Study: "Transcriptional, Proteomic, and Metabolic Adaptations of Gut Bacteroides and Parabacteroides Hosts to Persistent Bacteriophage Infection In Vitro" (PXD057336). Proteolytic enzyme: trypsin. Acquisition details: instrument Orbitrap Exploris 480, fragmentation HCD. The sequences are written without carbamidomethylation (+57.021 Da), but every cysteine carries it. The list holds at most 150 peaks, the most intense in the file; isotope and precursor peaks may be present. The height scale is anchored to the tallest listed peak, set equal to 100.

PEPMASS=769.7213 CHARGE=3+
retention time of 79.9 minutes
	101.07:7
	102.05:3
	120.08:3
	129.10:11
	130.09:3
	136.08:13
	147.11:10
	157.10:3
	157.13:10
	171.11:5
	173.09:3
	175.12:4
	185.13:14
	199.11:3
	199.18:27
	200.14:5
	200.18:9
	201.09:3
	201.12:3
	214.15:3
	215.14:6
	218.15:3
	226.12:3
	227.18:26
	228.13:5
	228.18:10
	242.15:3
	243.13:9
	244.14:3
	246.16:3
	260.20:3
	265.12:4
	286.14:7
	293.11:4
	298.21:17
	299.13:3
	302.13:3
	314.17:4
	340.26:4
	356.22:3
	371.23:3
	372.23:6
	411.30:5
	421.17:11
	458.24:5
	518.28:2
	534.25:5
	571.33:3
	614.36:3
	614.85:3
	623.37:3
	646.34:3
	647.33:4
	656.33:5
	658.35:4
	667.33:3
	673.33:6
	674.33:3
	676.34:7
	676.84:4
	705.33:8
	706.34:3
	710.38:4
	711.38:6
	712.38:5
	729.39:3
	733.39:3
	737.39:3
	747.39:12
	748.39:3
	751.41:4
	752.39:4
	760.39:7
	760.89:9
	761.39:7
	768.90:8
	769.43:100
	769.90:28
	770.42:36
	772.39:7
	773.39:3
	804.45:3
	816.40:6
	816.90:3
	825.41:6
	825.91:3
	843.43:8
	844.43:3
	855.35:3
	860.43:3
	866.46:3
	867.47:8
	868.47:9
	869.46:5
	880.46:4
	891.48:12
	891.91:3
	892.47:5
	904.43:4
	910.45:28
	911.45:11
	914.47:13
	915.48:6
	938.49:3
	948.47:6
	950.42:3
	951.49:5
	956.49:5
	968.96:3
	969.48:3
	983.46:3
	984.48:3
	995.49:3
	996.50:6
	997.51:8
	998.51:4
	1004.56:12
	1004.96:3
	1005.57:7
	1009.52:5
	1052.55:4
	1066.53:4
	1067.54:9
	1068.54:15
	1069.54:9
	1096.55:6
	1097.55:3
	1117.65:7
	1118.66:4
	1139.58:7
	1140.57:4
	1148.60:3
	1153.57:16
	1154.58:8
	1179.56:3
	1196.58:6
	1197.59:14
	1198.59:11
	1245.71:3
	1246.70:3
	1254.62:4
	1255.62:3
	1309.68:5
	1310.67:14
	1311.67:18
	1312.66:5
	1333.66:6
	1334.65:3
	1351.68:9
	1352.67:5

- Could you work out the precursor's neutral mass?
  Take the m/z, subtract 1.00728, multiply what remains by 3, and you get 2306.142 Da.

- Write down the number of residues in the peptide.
  Peptide length = 21 residues.

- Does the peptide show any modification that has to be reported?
  No.

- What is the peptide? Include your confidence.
  ALILCSPSNPTGSVYTQEELK 0.99

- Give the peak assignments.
    101.07 imm Q
  102.05 imm E
  129.10 y1-H2O
  130.09 y1-NH3
  136.08 imm Y
  147.11 y1
  157.13 a2
  185.13 b2
  260.20 y2
  298.21 b3
  299.13 int PSN
  340.26 int LIL
  371.23 y3-H2O
  411.30 b4
  518.28 y4
  571.33 b5
  646.34 y5
  658.35 b6
  667.33 y12-H2O++
  676.34 y12++
  676.84 y12++ iso1
  747.39 y6
  748.39 y6 iso1
  816.40 y15-H2O++
  816.90 y15-H2O++ iso1
  825.41 y15++
  825.91 y15++ iso1
  910.45 y7
  911.45 y7 iso1
  956.49 b9
  1009.52 y8
  1096.55 y9
  1097.55 y9 iso1
  1153.57 y10
  1154.58 y10 iso1
  1254.62 y11
  1255.62 y11 iso1
  1333.66 y12-H2O
  1351.68 y12
  1352.67 y12 iso1

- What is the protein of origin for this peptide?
  Aminotransferase (DWZ95_21220, A0A415AB80, Bacteroides intestinalis), residues 167 to 187; it is shared, with other genes numbering 3.